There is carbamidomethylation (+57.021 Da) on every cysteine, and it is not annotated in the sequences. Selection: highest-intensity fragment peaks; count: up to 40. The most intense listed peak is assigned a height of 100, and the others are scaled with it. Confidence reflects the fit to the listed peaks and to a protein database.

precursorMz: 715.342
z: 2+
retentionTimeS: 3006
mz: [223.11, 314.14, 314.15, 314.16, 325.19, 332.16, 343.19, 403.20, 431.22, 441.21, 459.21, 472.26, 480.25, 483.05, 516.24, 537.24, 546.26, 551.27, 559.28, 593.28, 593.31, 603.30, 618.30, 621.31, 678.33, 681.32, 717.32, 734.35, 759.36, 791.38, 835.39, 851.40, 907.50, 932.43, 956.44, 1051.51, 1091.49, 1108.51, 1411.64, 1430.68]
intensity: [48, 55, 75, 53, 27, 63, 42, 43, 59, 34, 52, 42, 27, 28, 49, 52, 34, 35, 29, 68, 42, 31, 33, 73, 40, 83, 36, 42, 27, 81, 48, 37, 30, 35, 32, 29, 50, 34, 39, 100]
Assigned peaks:
223.11 → y2 +GF
480.25 → y5 +TGV
681.32 → y7 +SN
956.44 → y9 +FQ
332.16 → b3 +MSL
403.20 → b4 +A
621.31 → b6 +AF
1108.51 → b11
791.38 → y8-H2O
314.15 → b3-H2O
603.30 → b6-H2O
932.43 → b9-H2O
1091.49 → b11-NH3
593.31 → a6
343.19 → internal SLAA
Assignment: MSLAAFQSNTGVGF (confidence 99%)
PTMs: none
Chemical formula: C63H96N16O20S
Calculated mass: 1428.6708 Da
Bonds covered: 8 of 13
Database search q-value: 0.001
Taxon: Caulobacter vibrioides
Measured neutral mass: 1428.669 Da
Termini: one end was not made by the enzyme

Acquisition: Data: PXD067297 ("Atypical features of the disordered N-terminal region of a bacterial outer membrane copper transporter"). The sample analysed here came from Caulobacter vibrioides NA1000. Conditions of this sample: strain: NA1000; medium: PYE. Peptides were produced with trypsin as the protease. Mass spectrometer used: timsTOF Pro.